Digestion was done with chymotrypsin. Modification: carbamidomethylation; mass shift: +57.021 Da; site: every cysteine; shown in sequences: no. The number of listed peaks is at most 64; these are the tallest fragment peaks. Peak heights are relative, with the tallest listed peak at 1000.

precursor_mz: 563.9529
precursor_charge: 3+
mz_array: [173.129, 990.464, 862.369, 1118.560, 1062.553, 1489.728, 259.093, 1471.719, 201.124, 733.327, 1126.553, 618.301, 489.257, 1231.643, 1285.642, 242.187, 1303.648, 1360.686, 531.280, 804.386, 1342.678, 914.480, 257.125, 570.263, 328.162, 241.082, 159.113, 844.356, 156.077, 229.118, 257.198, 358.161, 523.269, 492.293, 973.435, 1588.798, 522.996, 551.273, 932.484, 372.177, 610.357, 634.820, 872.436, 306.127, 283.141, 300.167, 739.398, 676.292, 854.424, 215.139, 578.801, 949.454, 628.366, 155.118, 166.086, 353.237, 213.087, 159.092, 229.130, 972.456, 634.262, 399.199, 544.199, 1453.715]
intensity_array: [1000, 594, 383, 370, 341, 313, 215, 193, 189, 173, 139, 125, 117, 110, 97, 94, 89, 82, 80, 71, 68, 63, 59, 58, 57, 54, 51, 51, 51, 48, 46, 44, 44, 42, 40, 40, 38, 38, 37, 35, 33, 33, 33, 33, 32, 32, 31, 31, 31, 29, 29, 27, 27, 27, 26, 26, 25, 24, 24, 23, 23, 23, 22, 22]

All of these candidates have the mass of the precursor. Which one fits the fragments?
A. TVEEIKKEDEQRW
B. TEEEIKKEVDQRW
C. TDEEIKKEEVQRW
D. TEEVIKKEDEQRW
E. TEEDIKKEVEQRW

A

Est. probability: 99%
Fragment annotation:
* 173.129 = a2
* 990.464 = y7
* 862.369 = y6
* 1118.560 = y8
* 1489.728 = y11
* 259.093 = int EE
* 1471.719 = y11-H2O
* 201.124 = b2
* 733.327 = y5
* 618.301 = y4
* 489.257 = y3
* 1231.643 = y9
* 242.187 = int IK
* 1360.686 = y10
* 1342.678 = y10-H2O
* 241.082 = int EE-H2O
* 844.356 = y6-H2O
* 229.118 = int VE
* 257.198 = int KK
* 358.161 = y5-H2O²⁺
* 973.435 = y7-NH3
* 1588.798 = y12
* 551.273 = y8-NH3²⁺
* 372.177 = int EEI
* 159.092 = imm W
* 972.456 = y7-H2O